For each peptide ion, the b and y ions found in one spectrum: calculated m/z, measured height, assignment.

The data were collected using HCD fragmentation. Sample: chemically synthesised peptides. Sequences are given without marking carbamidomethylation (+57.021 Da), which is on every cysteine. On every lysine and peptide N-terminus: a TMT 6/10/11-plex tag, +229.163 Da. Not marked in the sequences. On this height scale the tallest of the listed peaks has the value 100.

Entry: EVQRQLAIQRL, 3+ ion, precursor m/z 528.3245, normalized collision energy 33
288.203 4 y2
300.695 3 y5^2
359.213 22 b1
371.724 100 b4^2
416.262 25 y3
421.266 3 y7^2
435.753 20 b5^2
458.281 37 b2
492.295 25 b6^2
499.317 8 y8^2
527.814 88 b7^2
529.346 51 y4
563.346 4 y9^2
584.356 79 b8^2
586.340 26 b3
600.383 62 y5
612.880 30 y10^2
648.385 50 b9^2
841.525 30 y7

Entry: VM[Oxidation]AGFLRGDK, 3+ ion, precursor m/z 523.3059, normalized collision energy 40
246.155 2 y2^2
274.666 1 y3^2
329.239 41 b1
352.716 7 y4^2
376.276 76 y1
409.258 6 y5^2
476.274 10 b2
482.793 5 y6^2
491.303 18 y2
510.797 6 b7^2
511.303 13 y7^2
546.822 37 y8^2
548.324 100 y3
596.821 3 b9^2
604.333 22 b4
620.339 2 y9^2
704.425 3 y4
751.401 15 b5
817.509 9 y5
864.485 4 b6
1077.608 1 b8
1092.636 2 y8

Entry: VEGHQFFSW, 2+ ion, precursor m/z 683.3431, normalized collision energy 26
205.097 7 y1
292.129 17 y2
326.684 4 b4^2
329.239 2 b1
390.714 90 b5^2
439.198 5 y3
458.281 3 b2
464.248 100 b6^2
537.782 57 b7^2
581.298 42 b8^2
586.266 3 y4
652.362 23 b4
714.325 2 y5
780.420 16 b5
927.489 10 b6
1074.557 4 b7

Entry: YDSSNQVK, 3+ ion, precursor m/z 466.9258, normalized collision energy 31
376.276 100 y1
475.344 43 y2
508.260 37 b2
595.292 14 b3
603.403 12 y3
682.325 12 b4
717.446 4 y4
796.367 4 b5

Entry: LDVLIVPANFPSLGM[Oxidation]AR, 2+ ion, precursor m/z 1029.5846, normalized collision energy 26
175.119 7 y1
246.156 2 y2
343.254 23 b1
450.213 3 y4
458.281 74 b2
557.350 43 b3
588.795 1 y11^2
670.434 57 b4
747.382 7 y7
783.518 69 b5
882.586 100 b6
894.450 3 y8
1008.493 2 y9
1050.676 1 b8
1079.530 1 y10
1164.719 1 b9
1176.583 38 y11
1275.651 10 y12
1311.787 2 b10
1388.735 4 y13
1501.820 2 y14
1600.888 1 y15

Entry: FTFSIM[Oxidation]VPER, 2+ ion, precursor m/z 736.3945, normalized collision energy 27
175.119 100 y1
377.239 94 b1
401.214 50 y3
478.286 38 b2
500.283 12 y4
625.355 23 b3
647.318 8 y5
712.387 19 b4
760.402 10 y6
825.471 25 b5
847.434 8 y7
972.506 23 b6
994.503 19 y8
1071.575 50 b7
1095.550 35 y9
1297.670 15 b9

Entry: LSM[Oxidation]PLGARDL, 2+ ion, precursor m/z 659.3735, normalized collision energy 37
132.102 6 y1
247.129 21 y2
343.254 100 b1
403.230 10 y3
430.286 69 b2
474.267 6 y4
531.289 21 y5
536.313 15 b8^2
577.322 60 b3
593.826 19 b9^2
644.373 6 y6
741.425 61 y7
787.459 11 b5
844.480 6 b6
888.461 3 y8
915.517 5 b7
975.493 8 y9

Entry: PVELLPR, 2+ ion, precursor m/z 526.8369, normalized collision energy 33
175.119 49 y1
272.172 39 y2
385.256 10 y3
426.291 15 b2
498.340 74 y4
555.334 100 b3
627.382 14 y5
668.418 73 b4
726.451 10 y6
781.502 83 b5

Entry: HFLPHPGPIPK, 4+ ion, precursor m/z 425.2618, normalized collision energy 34
184.118 1 b1^2
237.168 35 y2^2
257.652 4 b2^2
287.836 3 b5^3
314.194 8 b3^2
320.187 2 b6^3
339.194 25 b7^3
362.721 6 b4^2
367.229 15 b1
376.276 44 y1
431.250 57 b5^2
473.328 100 y2
479.777 4 b6^2
508.287 44 b7^2
514.298 17 b2
556.814 1 b8^2
613.356 2 b9^2
627.382 35 b3
724.434 2 b4
861.493 7 b5

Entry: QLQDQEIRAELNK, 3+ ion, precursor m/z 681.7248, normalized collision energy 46
358.229 100 b1
376.276 48 y1
471.313 37 b2
490.319 25 y2
536.837 10 y7^2
599.371 25 b3
601.359 2 y8^2
603.403 17 y3
620.846 3 b8^2
665.388 8 y9^2
714.398 42 b4
720.886 2 b10^2
732.445 10 y4
803.482 13 y5
842.457 15 b5
843.473 8 y12^2
971.500 13 b6
1084.584 4 b7

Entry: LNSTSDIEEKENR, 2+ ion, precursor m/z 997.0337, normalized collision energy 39
175.119 46 y1
289.162 62 y2
343.254 92 b1
418.204 12 y3
457.297 58 b2
544.329 35 b3
573.819 19 y7^2
631.333 4 y8^2
645.377 19 b4
732.409 8 b5
768.889 4 y11^2
775.462 54 y4
788.435 12 b10^2
825.910 4 y12^2
847.436 100 b6
852.956 8 b11^2
904.505 35 y5
909.978 15 b12^2
960.520 12 b7
1089.562 19 b8
1146.632 65 y7
1218.605 8 b9
1348.691 8 y9
1650.813 8 y12